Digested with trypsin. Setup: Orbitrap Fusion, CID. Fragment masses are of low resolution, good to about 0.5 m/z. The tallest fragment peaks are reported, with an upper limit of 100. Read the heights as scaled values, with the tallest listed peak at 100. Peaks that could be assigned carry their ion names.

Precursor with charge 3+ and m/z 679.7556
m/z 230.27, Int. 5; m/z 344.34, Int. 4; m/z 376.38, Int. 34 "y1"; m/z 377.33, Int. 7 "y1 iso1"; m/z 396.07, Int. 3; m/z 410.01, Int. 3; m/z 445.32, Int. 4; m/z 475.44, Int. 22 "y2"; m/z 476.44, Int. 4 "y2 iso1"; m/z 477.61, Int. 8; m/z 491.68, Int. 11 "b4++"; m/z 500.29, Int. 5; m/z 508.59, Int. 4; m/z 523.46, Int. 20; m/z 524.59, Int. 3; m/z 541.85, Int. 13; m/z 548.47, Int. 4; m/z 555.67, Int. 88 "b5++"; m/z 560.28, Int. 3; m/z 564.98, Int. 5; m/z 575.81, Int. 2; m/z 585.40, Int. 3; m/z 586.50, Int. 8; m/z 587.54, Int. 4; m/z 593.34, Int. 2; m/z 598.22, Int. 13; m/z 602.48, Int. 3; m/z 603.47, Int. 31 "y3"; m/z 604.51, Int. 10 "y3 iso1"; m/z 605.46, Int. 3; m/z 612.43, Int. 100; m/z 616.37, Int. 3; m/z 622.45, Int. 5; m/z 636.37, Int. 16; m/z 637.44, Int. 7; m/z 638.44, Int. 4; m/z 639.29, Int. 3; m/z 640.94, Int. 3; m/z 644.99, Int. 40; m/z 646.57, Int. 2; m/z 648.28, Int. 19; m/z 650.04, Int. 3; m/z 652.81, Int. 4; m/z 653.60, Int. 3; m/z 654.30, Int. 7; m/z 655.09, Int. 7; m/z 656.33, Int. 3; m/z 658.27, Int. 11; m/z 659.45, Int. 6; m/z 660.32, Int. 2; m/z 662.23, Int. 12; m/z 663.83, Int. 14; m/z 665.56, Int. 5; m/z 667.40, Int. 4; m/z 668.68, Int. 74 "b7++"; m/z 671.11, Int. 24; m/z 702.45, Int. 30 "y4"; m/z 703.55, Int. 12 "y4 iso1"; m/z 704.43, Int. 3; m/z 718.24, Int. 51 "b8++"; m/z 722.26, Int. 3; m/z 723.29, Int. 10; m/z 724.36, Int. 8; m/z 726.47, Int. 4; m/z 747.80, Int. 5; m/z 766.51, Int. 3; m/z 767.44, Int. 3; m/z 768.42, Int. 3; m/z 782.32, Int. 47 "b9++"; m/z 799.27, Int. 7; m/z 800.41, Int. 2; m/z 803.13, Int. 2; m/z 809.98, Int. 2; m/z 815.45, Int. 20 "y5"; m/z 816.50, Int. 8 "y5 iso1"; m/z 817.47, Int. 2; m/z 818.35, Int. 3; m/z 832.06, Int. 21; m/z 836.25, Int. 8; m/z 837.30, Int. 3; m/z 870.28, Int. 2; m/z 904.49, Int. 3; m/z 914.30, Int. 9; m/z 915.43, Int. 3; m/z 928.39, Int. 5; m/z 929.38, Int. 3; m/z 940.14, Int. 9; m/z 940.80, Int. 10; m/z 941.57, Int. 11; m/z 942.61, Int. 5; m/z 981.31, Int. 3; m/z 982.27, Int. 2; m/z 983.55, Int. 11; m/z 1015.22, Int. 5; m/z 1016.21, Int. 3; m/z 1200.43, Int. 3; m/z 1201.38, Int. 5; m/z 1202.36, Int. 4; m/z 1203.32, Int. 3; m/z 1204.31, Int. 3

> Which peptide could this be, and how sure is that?
[TMT6plex]-K[TMT6plex]C[Carbamidomethyl]AYQILVQVK[TMT6plex] [confident]

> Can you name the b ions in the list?
b4, b5, b7, b8 and b9.